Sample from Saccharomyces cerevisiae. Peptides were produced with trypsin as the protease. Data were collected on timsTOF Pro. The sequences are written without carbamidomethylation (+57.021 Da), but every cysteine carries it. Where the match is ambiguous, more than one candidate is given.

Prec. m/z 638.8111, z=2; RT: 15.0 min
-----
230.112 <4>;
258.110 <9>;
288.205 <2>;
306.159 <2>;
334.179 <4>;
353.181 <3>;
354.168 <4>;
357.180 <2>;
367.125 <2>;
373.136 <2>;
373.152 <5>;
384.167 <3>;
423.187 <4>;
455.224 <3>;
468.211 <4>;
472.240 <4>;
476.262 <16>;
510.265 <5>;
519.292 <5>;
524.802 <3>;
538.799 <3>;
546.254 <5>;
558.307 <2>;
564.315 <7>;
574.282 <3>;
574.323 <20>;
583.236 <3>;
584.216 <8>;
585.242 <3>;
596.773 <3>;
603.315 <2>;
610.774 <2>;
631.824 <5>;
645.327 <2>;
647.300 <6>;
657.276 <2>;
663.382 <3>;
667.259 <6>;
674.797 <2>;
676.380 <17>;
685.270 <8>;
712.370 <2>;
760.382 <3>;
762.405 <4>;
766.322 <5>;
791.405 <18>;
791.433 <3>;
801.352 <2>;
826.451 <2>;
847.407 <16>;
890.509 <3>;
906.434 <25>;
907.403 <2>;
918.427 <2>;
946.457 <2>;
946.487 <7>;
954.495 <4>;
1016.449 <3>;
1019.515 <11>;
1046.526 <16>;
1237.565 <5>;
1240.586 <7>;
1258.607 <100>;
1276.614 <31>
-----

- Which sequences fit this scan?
  QEIDDTVGIMR - 99%

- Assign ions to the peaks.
  - a2, 230.112
- b2, 258.110
- y2, 306.159
- b3-H2O, 353.181
- b3-NH3, 354.168
- b4-H2O, 468.211
- y4, 476.262
- y9²⁺, 510.265
- y5-NH3, 558.307
- b5-H2O, 583.236
- b5-NH3, 584.216
- y6, 676.380
- b6-NH3, 685.270
- y7, 791.405
- b7, 801.352
- y8, 906.434
- y9, 1019.515
- p, 1276.614